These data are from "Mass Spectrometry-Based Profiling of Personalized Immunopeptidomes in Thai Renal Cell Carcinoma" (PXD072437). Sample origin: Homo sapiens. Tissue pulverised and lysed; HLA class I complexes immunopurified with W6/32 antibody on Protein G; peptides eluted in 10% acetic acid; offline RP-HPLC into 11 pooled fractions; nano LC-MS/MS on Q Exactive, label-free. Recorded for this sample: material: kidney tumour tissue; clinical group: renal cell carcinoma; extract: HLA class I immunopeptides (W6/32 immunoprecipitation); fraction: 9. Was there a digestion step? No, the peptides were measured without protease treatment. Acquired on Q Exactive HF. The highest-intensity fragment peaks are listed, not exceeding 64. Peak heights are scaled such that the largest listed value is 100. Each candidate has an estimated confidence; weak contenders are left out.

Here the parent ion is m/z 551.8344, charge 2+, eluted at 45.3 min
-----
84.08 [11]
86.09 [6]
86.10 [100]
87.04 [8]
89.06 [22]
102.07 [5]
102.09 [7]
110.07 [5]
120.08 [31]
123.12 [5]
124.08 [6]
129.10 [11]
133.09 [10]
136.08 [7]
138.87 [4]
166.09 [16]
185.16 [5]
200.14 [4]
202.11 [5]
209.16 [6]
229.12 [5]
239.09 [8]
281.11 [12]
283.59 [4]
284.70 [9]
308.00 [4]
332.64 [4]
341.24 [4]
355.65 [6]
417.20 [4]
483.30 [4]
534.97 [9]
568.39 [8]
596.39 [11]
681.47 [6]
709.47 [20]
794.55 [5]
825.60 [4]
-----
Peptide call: IVRNILIDF
Confidence in the match: 0.99
Chemical formula: C52H87N13O13 | Calculated monoisotopic mass: 1101.6546 Da | Matched intensity: 54% | Bonds covered: 5 of 8 | Residues whose order the peaks leave open: I1-N4
Peak assignments:
-----
84.08 [11] [?]
86.09 [6] [?]
86.10 [100] [Imm-L/I]
87.04 [8] [?]
89.06 [22] [?]
102.07 [5] [?]
102.09 [7] [?]
110.07 [5] [?]
120.08 [31] [Imm-F]
123.12 [5] [?]
124.08 [6] [?]
129.10 [11] [?]
133.09 [10] [?]
136.08 [7] [?]
138.87 [4] [?]
166.09 [16] [y(1)]
185.16 [5] [a(2)]
200.14 [4] [?]
202.11 [5] [?]
209.16 [6] [?]
229.12 [5] [ID internal]
239.09 [8] [?]
281.11 [12] [y(2)]
283.59 [4] [?]
284.70 [9] [?]
308.00 [4] [?]
332.64 [4] [?]
341.24 [4] [?]
355.65 [6] [?]
417.20 [4] [?]
483.30 [4] [b(4)]
534.97 [9] [?]
568.39 [8] [a(5)]
596.39 [11] [b(5)]
681.47 [6] [a(6)]
709.47 [20] [b(6)]
794.55 [5] [?]
825.60 [4] [?]
-----